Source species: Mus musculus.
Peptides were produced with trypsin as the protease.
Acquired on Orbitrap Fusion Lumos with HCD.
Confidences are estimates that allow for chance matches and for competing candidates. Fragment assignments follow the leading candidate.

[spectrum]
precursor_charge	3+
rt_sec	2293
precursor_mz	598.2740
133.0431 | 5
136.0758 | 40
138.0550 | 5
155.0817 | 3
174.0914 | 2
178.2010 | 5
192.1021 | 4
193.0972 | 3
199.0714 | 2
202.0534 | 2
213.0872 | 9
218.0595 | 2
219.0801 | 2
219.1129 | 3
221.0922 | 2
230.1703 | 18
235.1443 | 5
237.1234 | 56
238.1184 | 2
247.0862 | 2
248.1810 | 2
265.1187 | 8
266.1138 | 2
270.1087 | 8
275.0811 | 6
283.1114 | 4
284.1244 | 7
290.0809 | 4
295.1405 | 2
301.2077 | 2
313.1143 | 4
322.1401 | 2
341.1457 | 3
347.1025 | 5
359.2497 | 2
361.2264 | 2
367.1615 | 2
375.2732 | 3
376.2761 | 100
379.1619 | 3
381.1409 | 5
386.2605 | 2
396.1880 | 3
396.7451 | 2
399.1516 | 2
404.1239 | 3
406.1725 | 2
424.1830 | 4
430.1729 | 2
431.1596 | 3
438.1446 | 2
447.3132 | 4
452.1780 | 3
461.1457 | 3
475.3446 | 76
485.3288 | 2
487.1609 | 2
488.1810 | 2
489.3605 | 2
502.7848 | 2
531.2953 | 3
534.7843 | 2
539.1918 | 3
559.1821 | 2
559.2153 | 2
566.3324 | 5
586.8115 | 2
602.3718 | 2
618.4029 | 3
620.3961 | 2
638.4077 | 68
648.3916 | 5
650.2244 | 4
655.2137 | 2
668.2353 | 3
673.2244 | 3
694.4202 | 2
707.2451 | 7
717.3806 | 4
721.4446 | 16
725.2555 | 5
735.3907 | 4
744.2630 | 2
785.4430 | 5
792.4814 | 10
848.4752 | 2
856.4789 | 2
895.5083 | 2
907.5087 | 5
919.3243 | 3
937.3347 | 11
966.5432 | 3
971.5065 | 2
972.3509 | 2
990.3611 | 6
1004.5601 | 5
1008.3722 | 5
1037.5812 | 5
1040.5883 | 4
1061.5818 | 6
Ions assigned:
133.0431: Imm-C(cam)
136.0758: Imm-Y
155.0817: int GP
193.0972: int YG-CO
213.0872: int PD
218.0595: int GC(cam)
219.0801: int AM(ox)
221.0922: int YG
230.1703: whole tag
237.1234: a2
265.1187: b2
266.1138: int EGP-H2O
270.1087: int GPD
275.0811: int GGC(cam)
284.1244: int EGP
290.0809: int C(cam)E
322.1401: b3
341.1457: int GPDA
347.1025: int GC(cam)E
359.2497: y1-NH3
376.2761: y1
379.1619: b4
399.1516: int EGPD
404.1239: int GGC(cam)E
431.1596: int PDAM(ox)
438.1446: int YGGC(cam)
475.3446: y2
502.7848: y7-CH4SO++
534.7843: y7++
539.1918: b5
620.3961: y3-H2O
638.4077: y3
650.2244: b6-H2O
668.2353: b6
707.2451: b7-H2O
721.4446: y4-CH4SO
725.2555: b7
785.4430: y4
792.4814: y5-CH4SO
856.4789: y5
907.5087: y6-CH4SO
919.3243: b9-H2O
937.3347: b9
971.5065: y6
990.3611: b10-H2O
1004.5601: y7-CH4SO
1008.3722: b10
1061.5818: y8-CH4SO
ID: TYGGC(cam)EGPDAM(ox)YVK(tmt) - 99%
Mods: carbamidomethylation on C5, oxidation on M11 and a TMT 6/10/11-plex tag on K14
Elemental formula: C74[13C]4H118N17[15N]O26S2
Calculated mass: 1791.8011 Da
Precursor mass error: -0.5 ppm
Explained intensity: 79%
Bonds covered: 12 of 13
Measured neutral mass: 1791.800 Da